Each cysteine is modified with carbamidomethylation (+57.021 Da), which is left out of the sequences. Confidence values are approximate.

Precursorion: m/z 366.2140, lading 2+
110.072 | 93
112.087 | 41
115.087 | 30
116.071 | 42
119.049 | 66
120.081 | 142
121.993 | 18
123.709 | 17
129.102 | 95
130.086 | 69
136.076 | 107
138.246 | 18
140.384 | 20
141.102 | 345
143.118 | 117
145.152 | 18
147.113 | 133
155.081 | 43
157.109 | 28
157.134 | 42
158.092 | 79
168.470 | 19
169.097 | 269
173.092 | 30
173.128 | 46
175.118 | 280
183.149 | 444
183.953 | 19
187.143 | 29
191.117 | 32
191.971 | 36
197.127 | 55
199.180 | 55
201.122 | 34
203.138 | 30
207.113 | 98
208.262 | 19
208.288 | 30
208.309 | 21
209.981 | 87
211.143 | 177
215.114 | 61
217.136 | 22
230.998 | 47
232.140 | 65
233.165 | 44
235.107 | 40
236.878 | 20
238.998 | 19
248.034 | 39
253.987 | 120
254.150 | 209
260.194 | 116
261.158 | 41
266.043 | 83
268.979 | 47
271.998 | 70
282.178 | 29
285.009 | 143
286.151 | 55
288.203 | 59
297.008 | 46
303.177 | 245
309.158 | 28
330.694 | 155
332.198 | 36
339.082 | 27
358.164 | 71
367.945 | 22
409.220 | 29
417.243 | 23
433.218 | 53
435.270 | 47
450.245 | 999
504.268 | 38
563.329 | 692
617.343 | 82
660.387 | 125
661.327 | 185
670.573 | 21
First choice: APLFAGR
Reliability: firm
Modifications: none
Molecular formula: C34H54N10O8
Mass error: +1.1 ppm
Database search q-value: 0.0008
Precursor neutral mass: 730.413 Da
Identified fragments:
175.118,y1 +R
232.140,y2 +G
303.177,y3 +A
450.245,y4 +F
563.329,y5 +L
660.387,y6 +P
330.694,y6++
169.097,b2 +AP
282.178,b3 +L
157.109,y1-H2O
158.092,y1-NH3
215.114,y2-NH3
286.151,y3-NH3
433.218,y4-NH3
141.102,a2
183.149,internal-PL-CO
211.143,internal-PL
233.165,internal-LF-CO
261.158,internal-LF
332.198,internal-LFA
112.087,imm(R-NH3)
120.081,imm(F)

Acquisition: Protein digestion was performed with trypsin. Run on Q Exactive, fragmented with HCD.